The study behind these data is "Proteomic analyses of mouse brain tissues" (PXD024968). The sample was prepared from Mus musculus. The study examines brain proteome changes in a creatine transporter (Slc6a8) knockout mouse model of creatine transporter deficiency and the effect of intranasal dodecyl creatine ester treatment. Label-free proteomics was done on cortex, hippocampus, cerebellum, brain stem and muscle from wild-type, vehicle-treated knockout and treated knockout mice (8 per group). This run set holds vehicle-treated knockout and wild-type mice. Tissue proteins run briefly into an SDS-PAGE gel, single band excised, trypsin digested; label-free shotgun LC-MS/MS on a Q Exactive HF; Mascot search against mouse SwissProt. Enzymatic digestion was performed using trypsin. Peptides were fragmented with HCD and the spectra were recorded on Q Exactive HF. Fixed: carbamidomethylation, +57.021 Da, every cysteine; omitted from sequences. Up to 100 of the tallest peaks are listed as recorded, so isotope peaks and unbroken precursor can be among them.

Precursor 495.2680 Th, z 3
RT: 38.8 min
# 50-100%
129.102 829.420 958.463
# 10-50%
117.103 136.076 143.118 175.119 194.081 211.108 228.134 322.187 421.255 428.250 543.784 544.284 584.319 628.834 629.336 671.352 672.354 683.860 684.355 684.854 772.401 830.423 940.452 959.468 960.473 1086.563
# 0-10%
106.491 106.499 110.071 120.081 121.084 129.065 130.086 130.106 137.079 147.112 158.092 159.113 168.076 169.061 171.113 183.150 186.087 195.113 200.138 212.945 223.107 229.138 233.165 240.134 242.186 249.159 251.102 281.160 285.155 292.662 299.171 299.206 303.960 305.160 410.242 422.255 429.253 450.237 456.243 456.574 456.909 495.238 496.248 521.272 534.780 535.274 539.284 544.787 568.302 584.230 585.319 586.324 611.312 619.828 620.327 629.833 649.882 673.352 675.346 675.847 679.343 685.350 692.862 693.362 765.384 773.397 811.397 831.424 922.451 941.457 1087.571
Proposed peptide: VQGLKEGTSYVFR, secure, 99%
Modified residues: none
Calculated monoisotopic mass: 1482.7831 Da
Intensity explained: 73%
Taxon: Mus musculus
Precursor neutral mass: 1482.782 Da
Stretches of unproven order: none
Interpreted peaks: 175.12 (y1); 322.19 (y2); 421.26 (y3); 584.32 (y4); 292.66 (y4^2); 671.35 (y5); 772.40 (y6); 829.42 (y7); 958.46 (y8); 1086.56 (y9); 543.78 (y9^2); 628.83 (y11^2); 692.86 (y12^2); 228.13 (b2); 285.16 (b3); 158.09 (y1-17); 305.16 (y2-17); 940.45 (y8-18); 534.78 (y9-18^2); 535.27 (y9-17^2); 619.83 (y11-18^2); 683.86 (y12-18^2); 684.36 (y12-17^2); 211.11 (b2-17); 200.14 (a2); 143.12 (internal-GL-28); 171.11 (internal-GL); 186.09 (internal-QG); 223.11 (internal-SY-28); 242.19 (internal-LK); 251.10 (internal-SY); 299.17 (internal-QGL); 299.21 (internal-GLK); 428.25 (internal-GLKE); 120.08 (F immonium); 136.08 (Y immonium); 137.08 (Y immonium 13C); 229.14 (b2 13C); 422.26 (y3 13C); 429.25 (internal-GLKE 13C); 544.28 (y9^2 13C); 544.79 (y9^2 13C2); 585.32 (y4 13C); 586.32 (y4 13C2); 620.33 (y11-18^2 13C); 629.34 (y11^2 13C); 629.83 (y11^2 13C2); 672.35 (y5 13C); 673.35 (y5 13C2); 684.85 (y12-17^2 13C); 685.35 (y12-17^2 13C2); 693.36 (y12^2 13C); 773.40 (y6 13C); 830.42 (y7 13C); 831.42 (y7 13C2); 941.46 (y8-18 13C); 959.47 (y8 13C); 960.47 (y8 13C2); 1087.57 (y9 13C)